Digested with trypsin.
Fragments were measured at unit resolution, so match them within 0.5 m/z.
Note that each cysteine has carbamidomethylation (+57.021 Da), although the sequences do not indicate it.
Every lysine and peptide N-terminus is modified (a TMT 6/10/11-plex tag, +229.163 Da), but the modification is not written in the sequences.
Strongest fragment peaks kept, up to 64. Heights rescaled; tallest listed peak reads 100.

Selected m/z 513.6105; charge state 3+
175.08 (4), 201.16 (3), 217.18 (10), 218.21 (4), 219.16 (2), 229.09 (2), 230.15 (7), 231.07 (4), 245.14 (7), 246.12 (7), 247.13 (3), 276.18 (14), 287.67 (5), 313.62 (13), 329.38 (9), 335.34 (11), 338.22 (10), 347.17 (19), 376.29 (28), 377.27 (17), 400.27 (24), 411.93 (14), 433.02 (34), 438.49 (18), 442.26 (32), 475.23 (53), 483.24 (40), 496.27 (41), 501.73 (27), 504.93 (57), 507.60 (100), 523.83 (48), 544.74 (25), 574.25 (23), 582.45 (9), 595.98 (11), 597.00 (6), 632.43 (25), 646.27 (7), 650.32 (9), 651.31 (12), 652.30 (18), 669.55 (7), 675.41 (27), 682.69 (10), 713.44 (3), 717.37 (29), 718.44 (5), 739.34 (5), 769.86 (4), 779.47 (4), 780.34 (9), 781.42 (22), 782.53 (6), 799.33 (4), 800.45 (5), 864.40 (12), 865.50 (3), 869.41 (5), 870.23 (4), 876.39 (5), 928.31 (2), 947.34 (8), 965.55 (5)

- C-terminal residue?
  The residue is arginine (R).

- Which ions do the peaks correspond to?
  175.08 (y1 +R) | 276.18 (y2 +T) | 347.17 (y3 +A) | 475.23 (y4 +Q) | 574.25 (y5 +V) | 287.67 (y5(2+)) | 675.41 (y6 +T) | 338.22 (y6(2+)) | 411.93 (y7(2+) +F) | 504.93 (y9(2+) +DA) | 646.27 (b4) | 717.37 (b5 +A) | 864.40 (b6 +F) | 433.02 (b6(2+)) | 965.55 (b7 +T) | 483.24 (b7(2+)) | 632.43 (b10(2+) +VQA) | 329.38 (y6-18(2+)) | 523.83 (b8-18(2+)) | 507.60 (p-18(3+)) | 718.44 (b5+i) | 865.50 (b6+i)

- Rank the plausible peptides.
  FGPDAFTVQATR
Confidence in the match: confident, 99%

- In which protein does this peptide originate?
  NADH-quinone oxidoreductase subunit C/D (nuoC, Q8XCW9), residues 33 to 44.